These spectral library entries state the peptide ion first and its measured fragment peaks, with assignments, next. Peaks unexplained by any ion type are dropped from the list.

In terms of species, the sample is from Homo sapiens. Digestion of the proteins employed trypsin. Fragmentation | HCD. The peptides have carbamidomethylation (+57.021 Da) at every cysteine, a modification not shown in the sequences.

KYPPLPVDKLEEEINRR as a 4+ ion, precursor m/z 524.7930
136.076	13.0 "Imm-Y"
169.133	9.0 "PV-CO internal"
175.119	11.1 "y1"
183.149	24.0 "PL-CO internal"
195.113	3.2 "b3²⁺"
197.128	4.3 "PV internal"
211.144	8.9 "PL internal"
244.129	2.8 "DK internal"
274.154	6.7 "b2-H2O"
275.138	3.5 "b2-NH3"
292.165	7.9 "b2"
308.196	10.9 "PPL internal"
312.155	5.7 "PVD internal"
344.199	3.4 "y5²⁺"
389.217	6.4 "b3"
408.719	4.2 "y6²⁺"
440.249	4.1 "PVDK internal"
452.003	4.5 "y15⁴⁺"
452.254	4.2 "y15⁴⁺ 13C"
469.247	2.9 "b4-NH3"
473.241	7.1 "y7²⁺"
486.271	4.0 "b4"
499.937	35.0 "y12³⁺"
529.782	15.1 "y8²⁺"
558.347	2.9 "y4"
569.984	4.0 "y14³⁺"
585.318	3.5 "y9-NH3²⁺"
593.829	27.3 "y9²⁺"
599.354	6.9 "b5"
602.333	16.8 "y15³⁺"
602.669	21.9 "y15³⁺ 13C"
642.836	3.4 "y10-NH3²⁺"
651.343	37.7 "y10²⁺"
700.876	16.3 "y11²⁺"
740.400	3.2 "y12-H2O²⁺"
740.891	9.6 "y12-NH3²⁺"
749.403	100.0 "y12²⁺"
805.945	15.6 "y13²⁺"
816.435	5.2 "y6"
854.471	43.2 "y14²⁺"
928.447	5.3 "y7-NH3"
Match confidence: 0.99